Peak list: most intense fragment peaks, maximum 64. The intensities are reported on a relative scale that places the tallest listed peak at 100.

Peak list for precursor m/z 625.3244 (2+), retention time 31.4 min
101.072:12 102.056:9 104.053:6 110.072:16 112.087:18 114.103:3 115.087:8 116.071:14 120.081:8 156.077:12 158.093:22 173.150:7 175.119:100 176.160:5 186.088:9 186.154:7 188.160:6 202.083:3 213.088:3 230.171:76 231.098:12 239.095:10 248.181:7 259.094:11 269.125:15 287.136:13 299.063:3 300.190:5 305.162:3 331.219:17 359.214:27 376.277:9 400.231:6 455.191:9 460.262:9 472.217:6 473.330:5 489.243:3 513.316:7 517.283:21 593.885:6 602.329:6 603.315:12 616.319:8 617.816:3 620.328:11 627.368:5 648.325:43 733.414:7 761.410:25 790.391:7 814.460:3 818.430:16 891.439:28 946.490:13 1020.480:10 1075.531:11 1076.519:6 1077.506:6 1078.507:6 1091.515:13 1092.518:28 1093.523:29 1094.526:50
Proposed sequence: [+229.1629]-ETGMLGQER
Estimated confidence: 0.99
Modified residues: a TMT 6/10/11-plex tag on the N-terminus
Intensity explained: 58%
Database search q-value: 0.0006
Taxon: Oreochromis niloticus
Measured neutral mass: 1248.634 Da
Order not fixed by the main ion series: none
Matched peaks:
* 175.119 = y1
* 489.243 = y4
* 602.329 = y5
* 790.391 = y7
* 891.439 = y8
* 359.214 = b1
* 460.262 = b2
* 517.283 = b3
* 648.325 = b4
* 761.410 = b5
* 818.430 = b6
* 946.490 = b7
* 1075.531 = b8
* 158.093 = y1-NH3
* 287.136 = y2-NH3
* 472.217 = y4-NH3
* 331.219 = a1
* 620.328 = a4
* 733.414 = a5
* 616.319 = precursor-H2O 2+
* 186.088 = internal-GQ
* 101.072 = Imm-Q
* 102.056 = Imm-E
* 104.053 = Imm-M
* 112.087 = Imm-R-NH3
* 230.171 = intact tag

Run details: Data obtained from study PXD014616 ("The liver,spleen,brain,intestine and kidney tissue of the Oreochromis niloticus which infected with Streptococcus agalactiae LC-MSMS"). The sample was prepared from Oreochromis niloticus niloticus. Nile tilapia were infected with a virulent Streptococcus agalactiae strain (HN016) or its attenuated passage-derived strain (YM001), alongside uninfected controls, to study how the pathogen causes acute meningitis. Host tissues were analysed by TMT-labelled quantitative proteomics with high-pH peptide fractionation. Sample details: fraction: 5. Protease: trypsin. Spectra were recorded on Q Exactive using HCD fragmentation.